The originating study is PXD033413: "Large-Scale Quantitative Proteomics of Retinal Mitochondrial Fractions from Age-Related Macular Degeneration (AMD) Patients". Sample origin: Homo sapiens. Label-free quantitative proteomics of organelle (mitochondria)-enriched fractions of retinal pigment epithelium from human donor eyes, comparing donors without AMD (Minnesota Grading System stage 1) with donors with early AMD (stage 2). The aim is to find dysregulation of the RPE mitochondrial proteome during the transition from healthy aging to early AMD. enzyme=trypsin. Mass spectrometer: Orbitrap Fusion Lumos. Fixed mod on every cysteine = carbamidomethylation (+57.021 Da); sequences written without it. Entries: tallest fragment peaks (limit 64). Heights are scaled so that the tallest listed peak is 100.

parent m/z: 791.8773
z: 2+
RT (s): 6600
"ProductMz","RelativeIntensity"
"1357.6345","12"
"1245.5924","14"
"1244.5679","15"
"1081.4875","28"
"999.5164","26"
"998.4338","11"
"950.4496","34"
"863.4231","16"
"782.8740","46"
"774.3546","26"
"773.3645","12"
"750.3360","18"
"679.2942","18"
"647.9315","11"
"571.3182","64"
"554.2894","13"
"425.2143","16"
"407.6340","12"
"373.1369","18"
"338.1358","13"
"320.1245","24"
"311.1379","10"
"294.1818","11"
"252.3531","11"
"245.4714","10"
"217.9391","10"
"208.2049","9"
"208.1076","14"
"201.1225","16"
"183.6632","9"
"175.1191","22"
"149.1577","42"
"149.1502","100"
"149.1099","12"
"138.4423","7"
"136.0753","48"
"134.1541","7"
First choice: QPIYMSLAGWTCR, probability 99%
Mods: only the fixed ones
Mass error: -2.0 ppm
Share of listed intensity explained: 35%
Cleavages seen: 8 of 12
Protein match: GPI-specific phospholipase A2-like PGAP3 (PGAP3, Q96FM1)
Residues: 53-65
Observed mass: 1581.740 Da
Residues whose order the peaks leave open: Q1-P2, G9-C12
Annotated peaks: immonium Y 136.08; y1 175.12; b2-18 208.11; y5 679.29; y6 750.34; precursor-18(2+) 782.87; y7 863.42; y8 950.45; y9 1081.49; y10 1244.57; y11 1357.63